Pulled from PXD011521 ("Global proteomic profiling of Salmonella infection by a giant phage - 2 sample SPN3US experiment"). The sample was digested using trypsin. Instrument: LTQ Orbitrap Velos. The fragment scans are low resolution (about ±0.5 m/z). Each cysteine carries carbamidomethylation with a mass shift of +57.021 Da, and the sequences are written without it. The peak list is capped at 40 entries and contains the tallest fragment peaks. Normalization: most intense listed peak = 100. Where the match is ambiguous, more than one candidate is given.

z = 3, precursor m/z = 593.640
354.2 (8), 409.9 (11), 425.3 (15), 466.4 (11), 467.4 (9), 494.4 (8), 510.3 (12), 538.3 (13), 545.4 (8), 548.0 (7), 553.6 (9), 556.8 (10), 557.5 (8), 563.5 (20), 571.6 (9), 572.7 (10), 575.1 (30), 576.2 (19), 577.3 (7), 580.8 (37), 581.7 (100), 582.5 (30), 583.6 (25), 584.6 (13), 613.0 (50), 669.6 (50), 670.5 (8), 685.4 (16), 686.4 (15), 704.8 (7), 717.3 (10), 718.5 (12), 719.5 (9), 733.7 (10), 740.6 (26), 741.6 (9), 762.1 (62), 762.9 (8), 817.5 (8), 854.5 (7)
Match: QQGGAIVTVASDAAHTPR (firm, 99%)
Theoretical neutral mass: 1777.9071 Da | Bond coverage: 7 of 17 | Precursor neutral mass: 1777.898 Da | Order taken from the database: T8-A14, H15-R18
Ion assignments:
- y16++, 762.1
- y12++, 613.0
- y13++, 669.6
- y11++, 563.5
- b6-NH3, 538.3
- y4, 510.3
- y15++, 733.7
- b4-NH3, 354.2
- y14++, 704.8